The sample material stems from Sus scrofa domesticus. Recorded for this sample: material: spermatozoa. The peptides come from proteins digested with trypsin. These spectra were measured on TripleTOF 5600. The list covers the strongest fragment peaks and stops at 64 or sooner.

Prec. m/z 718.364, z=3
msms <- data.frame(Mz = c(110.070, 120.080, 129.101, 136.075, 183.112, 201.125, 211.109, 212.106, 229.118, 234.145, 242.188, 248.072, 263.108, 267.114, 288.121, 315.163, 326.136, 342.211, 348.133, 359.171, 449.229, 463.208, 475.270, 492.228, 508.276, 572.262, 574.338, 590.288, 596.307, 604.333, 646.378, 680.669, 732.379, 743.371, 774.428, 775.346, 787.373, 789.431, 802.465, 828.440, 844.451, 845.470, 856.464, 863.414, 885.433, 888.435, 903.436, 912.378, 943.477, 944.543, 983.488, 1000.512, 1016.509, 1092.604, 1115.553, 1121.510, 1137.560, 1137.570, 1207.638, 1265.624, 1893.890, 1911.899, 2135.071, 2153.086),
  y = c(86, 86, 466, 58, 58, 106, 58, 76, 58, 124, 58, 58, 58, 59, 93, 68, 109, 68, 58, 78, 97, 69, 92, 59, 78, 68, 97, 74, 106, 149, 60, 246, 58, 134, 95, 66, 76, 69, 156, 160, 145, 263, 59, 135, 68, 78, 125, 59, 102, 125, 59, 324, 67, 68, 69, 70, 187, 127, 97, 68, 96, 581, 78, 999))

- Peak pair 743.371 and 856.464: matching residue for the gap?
  A residue mass of 113.084, that of leucine or isoleucine (L/I), matches the observed gap of 113.093.

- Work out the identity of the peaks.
  234.145	y2
449.229	y4
596.307	y5
743.371	y6
856.464	y7
943.477	y8
1000.512	y9
1137.570	y10
1265.624	y11
863.414	y15^2+
1911.899	y17
680.669	y18^3+
242.188	b2
888.435	b8
1016.509	b9
129.101	y1-H2O
983.488	y9-NH3
1893.890	y17-H2O
288.121	int. GET
110.070	Imm-H
120.080	Imm-F

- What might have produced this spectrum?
  LKGETMDLQHGSLFFNTSK (prob. 99%)